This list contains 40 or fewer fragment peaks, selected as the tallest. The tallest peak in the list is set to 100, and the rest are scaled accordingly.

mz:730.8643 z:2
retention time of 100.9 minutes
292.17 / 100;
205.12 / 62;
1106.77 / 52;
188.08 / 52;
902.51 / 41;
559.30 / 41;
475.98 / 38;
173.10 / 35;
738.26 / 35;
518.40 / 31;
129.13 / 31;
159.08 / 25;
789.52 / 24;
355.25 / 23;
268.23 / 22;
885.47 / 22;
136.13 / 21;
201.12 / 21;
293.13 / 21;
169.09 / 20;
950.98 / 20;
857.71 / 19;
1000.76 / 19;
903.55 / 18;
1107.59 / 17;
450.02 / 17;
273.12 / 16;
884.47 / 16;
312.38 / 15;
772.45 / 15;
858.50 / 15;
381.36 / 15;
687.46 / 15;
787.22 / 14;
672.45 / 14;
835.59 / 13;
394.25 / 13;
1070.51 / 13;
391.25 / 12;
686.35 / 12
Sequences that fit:
1) SQGMASLNLPAVSW 90%
PTMs: none | Elemental formula: C64H101N17O20S | Intensity explained: 46% | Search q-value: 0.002 | Organism: Mus musculus | Termini: one end was not made by the enzyme | Order taken from the database: S1-G3, M4-N8, P10-A11
Fragment annotation: {"imm(W)": 159.08, "a2+": 188.08, "y1+": 205.12, "b3+": 273.12, "y2+": 292.17, "y3+": 391.25, "y5+": 559.30, "y6+": 672.45, "b8-NH3+": 772.45, "b8+": 789.52, "b9-H2O+": 884.47, "b9-NH3+": 885.47, "b9+": 902.51, "b9+ 13C": 903.55, "b11+": 1070.51}

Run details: The material is from Mus musculus. Sample details: strain: TX1072 female embryonic stem cell line or derived clone; material: embryonic stem cell nuclear extract; extract: anti-FLAG immunoprecipitation, on-bead digest. Proteins were cut into peptides with trypsin. Precursors were fragmented using HCD; instrument: Orbitrap Fusion. Fragment tolerance: 0.5 m/z.